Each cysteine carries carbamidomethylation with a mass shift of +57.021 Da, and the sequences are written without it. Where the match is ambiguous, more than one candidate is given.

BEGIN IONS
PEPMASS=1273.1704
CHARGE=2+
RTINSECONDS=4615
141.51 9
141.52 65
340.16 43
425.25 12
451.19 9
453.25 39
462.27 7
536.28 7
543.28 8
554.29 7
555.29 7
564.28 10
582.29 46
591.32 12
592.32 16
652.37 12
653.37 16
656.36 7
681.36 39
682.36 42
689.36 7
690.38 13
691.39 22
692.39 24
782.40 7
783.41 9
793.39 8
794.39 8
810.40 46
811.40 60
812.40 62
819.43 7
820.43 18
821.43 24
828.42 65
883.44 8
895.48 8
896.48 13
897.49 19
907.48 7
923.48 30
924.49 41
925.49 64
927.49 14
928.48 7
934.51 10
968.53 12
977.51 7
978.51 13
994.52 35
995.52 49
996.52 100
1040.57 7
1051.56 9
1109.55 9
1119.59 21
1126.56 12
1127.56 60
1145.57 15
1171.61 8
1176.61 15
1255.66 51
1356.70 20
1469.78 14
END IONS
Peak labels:
y7: 828.42
y7-NH3 iso1: 812.40
y7-NH3: 811.40
y12: 1356.70
y8: 927.49
y13: 1469.78
y10: 1171.61
b5: 543.28
b6: 656.36
b8-H2O: 782.40
y9: 1040.57
Sequence: IVESNLGSYILGQMIVPQLEEGR
Confidence in the match: 90%
Modifications: none
Chemical formula: C112H185N29O36S
Monoisotopic mass: 2544.3258 Da
Intensity explained: 18%
Bonds covered: 8 of 22
Measured neutral mass: 2544.326 Da
Order not shown by the fragments: I1-N5, G7-I10, G12-Q13, P17-R23

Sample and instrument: Sample details: organism: Metallosphaera javensis; material: whole cells; treatment: none (host monoculture). Protease for the digest: trypsin. Spectra from Orbitrap Exploris 480, fragmentation method HCD.